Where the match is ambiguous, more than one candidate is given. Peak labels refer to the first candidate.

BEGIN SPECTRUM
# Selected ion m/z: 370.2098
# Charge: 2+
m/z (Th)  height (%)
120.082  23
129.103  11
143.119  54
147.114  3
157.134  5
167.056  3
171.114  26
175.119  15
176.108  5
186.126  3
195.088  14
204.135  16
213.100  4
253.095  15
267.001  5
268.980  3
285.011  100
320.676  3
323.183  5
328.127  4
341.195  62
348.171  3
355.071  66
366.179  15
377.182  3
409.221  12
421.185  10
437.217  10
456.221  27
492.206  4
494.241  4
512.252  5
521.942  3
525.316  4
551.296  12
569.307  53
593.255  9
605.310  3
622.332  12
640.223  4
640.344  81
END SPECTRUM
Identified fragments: 147.114 -> y1+ +K, 204.135 -> y2+ +G, 341.195 -> y3+ +H, 456.221 -> y4+ +D, 569.307 -> y5+ +L, 640.344 -> y6+ +A, 320.676 -> y6++, 171.114 -> b2+ +VA, 129.103 -> y1-H2O+, 186.126 -> y2-H2O+, 323.183 -> y3-H2O+, 551.296 -> y5-H2O+, 622.332 -> y6-H2O+, 143.119 -> a2+, 195.088 -> HG internal, 253.095 -> DH internal, 366.179 -> LDH internal, 437.217 -> ALDH internal
Peptide: VALDHGK
Match confidence: 99%
Could also be: n/a
Formula: C32H54N10O10 | Calculated mass: 738.4024 Da | Precursor error: +3.5 ppm | Bonds covered: 6 of 6 | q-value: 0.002

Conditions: The biological source of the sample is Arabidopsis thaliana. The sample: strain: Col-0; genotype: wild type; material: seedlings (cotyledons); treatment: lincomycin; time: 6 days after sowing; extract: soluble protein fraction. Peptides were produced with trypsin as the protease. Recorded on Q Exactive.